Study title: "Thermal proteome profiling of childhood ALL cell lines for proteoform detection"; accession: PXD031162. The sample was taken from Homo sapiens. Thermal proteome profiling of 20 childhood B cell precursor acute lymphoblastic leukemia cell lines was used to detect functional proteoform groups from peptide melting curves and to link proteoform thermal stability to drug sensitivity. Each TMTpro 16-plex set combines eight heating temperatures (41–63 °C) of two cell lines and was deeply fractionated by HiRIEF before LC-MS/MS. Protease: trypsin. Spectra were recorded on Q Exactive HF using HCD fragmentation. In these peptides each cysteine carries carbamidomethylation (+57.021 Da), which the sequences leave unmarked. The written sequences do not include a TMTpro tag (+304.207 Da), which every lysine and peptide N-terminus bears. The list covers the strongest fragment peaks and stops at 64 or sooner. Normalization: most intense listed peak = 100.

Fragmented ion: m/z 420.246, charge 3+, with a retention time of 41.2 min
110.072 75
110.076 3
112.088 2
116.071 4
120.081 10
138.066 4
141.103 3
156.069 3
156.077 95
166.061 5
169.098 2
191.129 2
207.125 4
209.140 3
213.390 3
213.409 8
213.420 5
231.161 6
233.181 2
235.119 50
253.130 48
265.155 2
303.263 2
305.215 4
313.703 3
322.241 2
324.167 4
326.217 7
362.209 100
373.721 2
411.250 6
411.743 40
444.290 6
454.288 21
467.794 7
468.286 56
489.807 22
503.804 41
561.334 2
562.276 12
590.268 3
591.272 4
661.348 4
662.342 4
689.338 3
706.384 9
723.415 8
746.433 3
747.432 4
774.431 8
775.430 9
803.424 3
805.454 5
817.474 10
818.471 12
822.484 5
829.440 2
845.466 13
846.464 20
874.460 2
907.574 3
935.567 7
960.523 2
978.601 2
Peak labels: 156.08: y(1) +H | 253.13: y(2) +P | 324.17: y(3) +A | 231.16: b(1)++ +R | 723.42: b(3) +FD | 362.21: b(3)++ | 822.48: b(4) +V | 411.74: b(4)++ | 935.57: b(5) +L | 468.29: b(5)++ | 503.80: b(6)++ +A | 138.07: y(1)-H2O | 235.12: y(2)-H2O | 706.38: b(3)-NH3 | 805.45: b(4)-NH3 | 907.57: a(5) | 141.10: internal AP-CO | 169.10: internal AP | 110.07: immonium H | 112.09: immonium R-NH3 | 120.08: immonium F | 305.22: whole tag
Match: RFDVLAPH (very high)
Calculated mass: 1257.7154 Da
Bonds covered: 6 of 7
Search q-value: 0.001
Protein match: Unconventional myosin-XVIIIa (MYO18A, Q92614)
Residues: 1124-1131
Species: Homo sapiens
Precursor neutral mass: 1257.716 Da
Cleavage: one end was not made by the enzyme